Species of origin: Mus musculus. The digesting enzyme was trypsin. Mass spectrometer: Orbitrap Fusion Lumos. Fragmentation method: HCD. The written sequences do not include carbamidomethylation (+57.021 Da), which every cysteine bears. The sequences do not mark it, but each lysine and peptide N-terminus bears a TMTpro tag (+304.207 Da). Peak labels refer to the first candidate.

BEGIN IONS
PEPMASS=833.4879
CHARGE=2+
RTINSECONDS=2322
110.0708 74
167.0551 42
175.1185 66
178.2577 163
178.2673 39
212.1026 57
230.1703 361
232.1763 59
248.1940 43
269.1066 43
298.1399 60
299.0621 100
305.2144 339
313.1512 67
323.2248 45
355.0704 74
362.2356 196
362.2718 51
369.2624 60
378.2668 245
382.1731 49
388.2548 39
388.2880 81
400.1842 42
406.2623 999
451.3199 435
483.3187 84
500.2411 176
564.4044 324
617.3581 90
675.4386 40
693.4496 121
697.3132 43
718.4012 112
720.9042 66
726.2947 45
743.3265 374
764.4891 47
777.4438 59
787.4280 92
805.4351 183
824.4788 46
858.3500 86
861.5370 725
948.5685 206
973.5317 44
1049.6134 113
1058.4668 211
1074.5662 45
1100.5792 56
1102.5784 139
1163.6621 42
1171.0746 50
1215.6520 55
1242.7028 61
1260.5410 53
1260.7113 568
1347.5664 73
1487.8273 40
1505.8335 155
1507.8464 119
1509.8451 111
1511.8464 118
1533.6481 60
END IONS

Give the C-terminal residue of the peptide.
K, that is, lysine.

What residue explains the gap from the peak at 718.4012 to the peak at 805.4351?
The spacing of 87.0339 matches serine (S), whose residue mass is 87.0320.

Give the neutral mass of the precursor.
It comes to 1664.961 Da, via (m/z − 1.00728) × 2.

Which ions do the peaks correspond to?
mz,ion
451.3199,y1
564.4044,y2
693.4496,y3
764.4891,y4
861.5370,y5
948.5685,y6
1049.6134,y7
1163.6621,y8
1260.7113,y9
406.2623,b1
617.3581,b3
718.4012,b4
805.4351,b5
973.5317,b7
1102.5784,b8
1215.6520,b9
675.4386,y3-H2O
1242.7028,y9-H2O
787.4280,b5-H2O
378.2668,a1
777.4438,a5
824.4788,parent-H2O++
212.1026,internal PN
298.1399,internal PAE
313.1512,internal PNT
400.1842,internal PNTS
305.2144,tag ion

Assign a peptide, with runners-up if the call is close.
TPNTSPAELK, probability 0.99

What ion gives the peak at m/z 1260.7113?
Identity of m/z 1260.7113: y9 - the last 9 residues (PNTSPAELK), charge 1+.

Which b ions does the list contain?
b1, b3, b4, b5, b7, b8 and b9.

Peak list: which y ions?
y1, y2, y3, y4, y5, y6, y7, y8 and y9.